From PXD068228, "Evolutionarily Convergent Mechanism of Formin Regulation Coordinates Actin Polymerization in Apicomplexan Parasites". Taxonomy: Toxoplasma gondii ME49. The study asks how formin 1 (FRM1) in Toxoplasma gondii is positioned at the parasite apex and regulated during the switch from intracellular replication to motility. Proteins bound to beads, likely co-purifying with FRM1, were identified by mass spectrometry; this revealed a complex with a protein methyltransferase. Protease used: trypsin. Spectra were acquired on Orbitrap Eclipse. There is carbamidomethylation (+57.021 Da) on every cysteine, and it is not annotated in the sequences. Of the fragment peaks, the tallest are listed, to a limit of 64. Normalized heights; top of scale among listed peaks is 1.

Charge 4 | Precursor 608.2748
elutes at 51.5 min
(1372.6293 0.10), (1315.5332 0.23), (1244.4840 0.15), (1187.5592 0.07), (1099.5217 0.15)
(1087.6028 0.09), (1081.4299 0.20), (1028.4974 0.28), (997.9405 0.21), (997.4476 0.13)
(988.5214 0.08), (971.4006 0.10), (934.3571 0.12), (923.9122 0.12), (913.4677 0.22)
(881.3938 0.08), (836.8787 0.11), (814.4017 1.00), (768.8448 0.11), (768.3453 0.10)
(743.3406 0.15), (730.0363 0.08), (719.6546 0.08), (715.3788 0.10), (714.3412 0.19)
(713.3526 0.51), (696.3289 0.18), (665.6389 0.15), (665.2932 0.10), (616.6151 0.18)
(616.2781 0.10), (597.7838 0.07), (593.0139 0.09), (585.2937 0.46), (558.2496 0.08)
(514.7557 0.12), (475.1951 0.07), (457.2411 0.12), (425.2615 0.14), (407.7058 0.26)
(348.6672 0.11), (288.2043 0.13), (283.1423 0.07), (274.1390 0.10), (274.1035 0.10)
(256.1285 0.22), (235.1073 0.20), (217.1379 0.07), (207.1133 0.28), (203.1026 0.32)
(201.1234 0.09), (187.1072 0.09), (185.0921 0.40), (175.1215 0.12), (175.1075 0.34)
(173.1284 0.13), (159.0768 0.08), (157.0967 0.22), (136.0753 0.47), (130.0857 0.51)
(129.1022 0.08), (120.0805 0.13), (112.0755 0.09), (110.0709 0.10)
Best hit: TTAYFSSHYDASADVTQCHIR
Reliability: almost certain
Close rivals: none found
Modifications: only the fixed ones
Molecular formula: C104H152N30O36S
Theoretical neutral mass: 2429.0706 Da
Error: -0.2 ppm
Bonds covered: 16 of 20
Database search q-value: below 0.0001
Protein's organism: Toxoplasma gondii
Measured neutral mass: 2429.070 Da
Residues the ladder does not order: D10-S12
Peak annotations: 110.07 (imm. H), 120.08 (imm. F), 136.08 (imm. Y), 159.08 (internal AS), 173.13 (internal VT-28), 175.11 (a2), 175.12 (y1), 185.09 (b2-18), 201.12 (internal VT), 203.10 (b2), 207.11 (internal AY-28), 235.11 (internal AY), 256.13 (b3-18), 274.10 (internal DAS), 274.14 (b3), 288.20 (y2), 348.67 (y5-17^2), 407.71 (y6^2), 425.26 (y3), 457.24 (y7^2), 475.20 (internal SSHY), 514.76 (y8^2), 558.25 (y14^3), 585.29 (y4), 616.28 (y16^3), 616.62 (y16^3 13C), 665.29 (y17^3), 696.33 (y5-17), 713.35 (y5), 719.65 (y18^3), 743.34 (y19^3), 768.35 (y13^2), 768.84 (y13^2 13C), 814.40 (y6), 836.88 (y14^2), 913.47 (y7), 923.91 (y16^2), 997.45 (y17^2), 997.94 (y17^2 13C), 1028.50 (y8), 1099.52 (y9), 1372.63 (y12)